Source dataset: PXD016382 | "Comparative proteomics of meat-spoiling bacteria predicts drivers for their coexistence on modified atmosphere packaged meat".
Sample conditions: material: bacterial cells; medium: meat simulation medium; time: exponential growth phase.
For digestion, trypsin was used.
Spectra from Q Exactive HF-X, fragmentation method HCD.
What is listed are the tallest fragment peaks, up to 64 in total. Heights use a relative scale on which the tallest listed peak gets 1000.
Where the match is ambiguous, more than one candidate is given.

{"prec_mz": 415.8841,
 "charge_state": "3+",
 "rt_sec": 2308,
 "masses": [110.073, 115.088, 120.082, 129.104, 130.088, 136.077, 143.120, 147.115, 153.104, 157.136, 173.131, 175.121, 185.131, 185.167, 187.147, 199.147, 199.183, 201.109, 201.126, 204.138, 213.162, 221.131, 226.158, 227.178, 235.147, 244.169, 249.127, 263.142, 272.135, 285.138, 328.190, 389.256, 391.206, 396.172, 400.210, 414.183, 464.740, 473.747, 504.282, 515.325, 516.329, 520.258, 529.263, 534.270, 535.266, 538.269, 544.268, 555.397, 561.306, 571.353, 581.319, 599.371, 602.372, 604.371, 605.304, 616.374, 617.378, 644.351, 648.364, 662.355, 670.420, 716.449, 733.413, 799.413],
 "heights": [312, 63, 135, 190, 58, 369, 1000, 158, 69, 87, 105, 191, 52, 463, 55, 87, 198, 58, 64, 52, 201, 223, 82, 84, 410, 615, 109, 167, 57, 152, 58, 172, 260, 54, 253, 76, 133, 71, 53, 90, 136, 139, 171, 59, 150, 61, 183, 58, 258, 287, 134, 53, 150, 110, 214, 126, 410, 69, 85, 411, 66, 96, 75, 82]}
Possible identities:
1. [Carbamidomethyl]-IEFHTGDTLR [0.80]
Neutral mass: 1244.630 Da
Peak annotations: immonium H (110.073), immonium F (120.082), a1 (143.120), y1 (175.121), y3 (389.256), y7-H2O²⁺ (391.206), int(EFH-H2O) (396.172), y7²⁺ (400.210), int(EFH) (414.183), y8-H2O²⁺ (464.740), y8²⁺ (473.747), y4 (504.282), y9-H2O²⁺ (529.263), y9²⁺ (538.269), y5 (561.306), y6 (662.355), y7 (799.413)